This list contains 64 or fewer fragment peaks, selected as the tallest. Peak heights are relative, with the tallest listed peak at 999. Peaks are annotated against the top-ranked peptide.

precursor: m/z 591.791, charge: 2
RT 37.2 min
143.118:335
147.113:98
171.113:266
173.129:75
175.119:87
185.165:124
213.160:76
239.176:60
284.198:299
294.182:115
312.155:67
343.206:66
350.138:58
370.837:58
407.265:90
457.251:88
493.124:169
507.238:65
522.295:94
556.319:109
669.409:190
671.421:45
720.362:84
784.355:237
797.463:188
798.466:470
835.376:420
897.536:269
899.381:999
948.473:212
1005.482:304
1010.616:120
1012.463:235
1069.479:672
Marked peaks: 143.118 = a2, 147.113 = y1, 171.113 = b2, 284.198 = b3, 294.182 = y2, 407.265 = y3, 493.124 = int. DDM[Oxidation]D, 522.295 = y4, 784.355 = y6, 899.381 = y7, 948.473 = y8-CH4SO, 1005.482 = y9-CH4SO, 1012.463 = y8, 1069.479 = y9
Potential peptides:
1) LGIDDM[Oxidation]DIFK: 99%
Mods: oxidation on M6; Elemental formula: C52H83N11O18S; Theoretical neutral mass: 1181.5638 Da; Intensity explained: 60%; Cleavages seen: 8 of 9; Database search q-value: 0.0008; Measured neutral mass: 1181.567 Da; Specificity: one end was not made by the enzyme; Order taken from the database: D5-M6

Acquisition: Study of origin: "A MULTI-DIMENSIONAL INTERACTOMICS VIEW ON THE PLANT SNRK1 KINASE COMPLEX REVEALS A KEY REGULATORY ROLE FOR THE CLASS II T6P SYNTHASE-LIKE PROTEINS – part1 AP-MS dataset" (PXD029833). Organism(s): Arabidopsis thaliana. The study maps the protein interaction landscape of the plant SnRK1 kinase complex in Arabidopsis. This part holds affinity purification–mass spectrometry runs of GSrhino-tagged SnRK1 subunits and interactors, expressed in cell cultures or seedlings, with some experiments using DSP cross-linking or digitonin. Protease used: trypsin.